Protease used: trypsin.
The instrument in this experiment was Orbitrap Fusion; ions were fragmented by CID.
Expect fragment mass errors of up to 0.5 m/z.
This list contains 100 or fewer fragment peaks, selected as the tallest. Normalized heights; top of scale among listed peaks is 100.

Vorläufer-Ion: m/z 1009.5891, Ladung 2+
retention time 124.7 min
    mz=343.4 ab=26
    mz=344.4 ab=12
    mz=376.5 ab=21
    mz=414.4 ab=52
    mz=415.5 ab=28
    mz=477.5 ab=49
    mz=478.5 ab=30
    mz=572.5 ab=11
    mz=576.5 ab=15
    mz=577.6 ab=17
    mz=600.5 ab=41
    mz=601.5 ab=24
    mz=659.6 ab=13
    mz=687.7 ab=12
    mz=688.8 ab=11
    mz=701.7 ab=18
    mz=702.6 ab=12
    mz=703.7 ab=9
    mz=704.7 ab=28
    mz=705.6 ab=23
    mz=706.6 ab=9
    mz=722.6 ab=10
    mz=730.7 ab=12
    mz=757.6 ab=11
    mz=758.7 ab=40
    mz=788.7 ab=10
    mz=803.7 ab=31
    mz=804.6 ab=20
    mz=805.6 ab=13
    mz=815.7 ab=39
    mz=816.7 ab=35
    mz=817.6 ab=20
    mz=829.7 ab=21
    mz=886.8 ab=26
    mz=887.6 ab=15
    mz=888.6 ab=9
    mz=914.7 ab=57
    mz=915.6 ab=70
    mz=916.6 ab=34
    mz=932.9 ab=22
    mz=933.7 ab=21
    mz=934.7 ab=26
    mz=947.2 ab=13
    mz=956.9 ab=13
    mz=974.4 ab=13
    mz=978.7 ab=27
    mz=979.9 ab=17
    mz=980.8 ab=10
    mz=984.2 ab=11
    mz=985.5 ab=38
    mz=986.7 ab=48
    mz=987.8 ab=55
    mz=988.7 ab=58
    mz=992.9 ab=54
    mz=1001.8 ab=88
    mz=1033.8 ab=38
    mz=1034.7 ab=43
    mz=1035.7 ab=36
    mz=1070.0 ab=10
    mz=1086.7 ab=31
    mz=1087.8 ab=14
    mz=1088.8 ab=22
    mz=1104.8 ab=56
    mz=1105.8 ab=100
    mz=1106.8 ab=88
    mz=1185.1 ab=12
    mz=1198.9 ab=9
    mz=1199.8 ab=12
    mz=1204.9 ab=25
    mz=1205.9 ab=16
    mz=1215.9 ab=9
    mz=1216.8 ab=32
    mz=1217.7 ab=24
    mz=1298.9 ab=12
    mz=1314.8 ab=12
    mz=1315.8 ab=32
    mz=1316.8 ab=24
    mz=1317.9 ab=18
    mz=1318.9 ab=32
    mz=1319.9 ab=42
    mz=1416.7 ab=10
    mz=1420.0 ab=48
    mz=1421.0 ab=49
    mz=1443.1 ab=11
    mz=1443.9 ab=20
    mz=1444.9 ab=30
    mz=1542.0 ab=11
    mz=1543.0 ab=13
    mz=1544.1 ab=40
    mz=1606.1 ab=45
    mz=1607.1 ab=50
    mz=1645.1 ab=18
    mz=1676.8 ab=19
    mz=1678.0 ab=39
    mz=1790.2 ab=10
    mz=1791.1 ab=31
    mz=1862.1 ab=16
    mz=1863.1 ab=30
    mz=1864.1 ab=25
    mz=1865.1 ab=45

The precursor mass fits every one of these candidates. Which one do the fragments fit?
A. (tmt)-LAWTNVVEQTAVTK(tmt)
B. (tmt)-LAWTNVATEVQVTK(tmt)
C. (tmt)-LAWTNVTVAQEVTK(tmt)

B, i.e. (tmt)-LAWTNVATEVQVTK(tmt). Per candidate, the matched b and y ions number 14 for A, 22 for B and 15 for C.

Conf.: 0.99
Annotated peaks: 376.5 = y1, 477.5 = y2, 576.5 = y3, 704.7 = y4, 803.7 = y5, 1033.8 = y7, 1104.8 = y8, 1317.9 = y10, 659.6 = y10++, 343.4 = b1, 414.4 = b2, 600.5 = b3, 701.7 = b4, 815.7 = b5, 914.7 = b6, 1086.7 = b8, 1215.9 = b9, 1314.8 = b10, 1542.0 = b12, 572.5 = a3, 886.8 = a6, 804.6 = y5 13C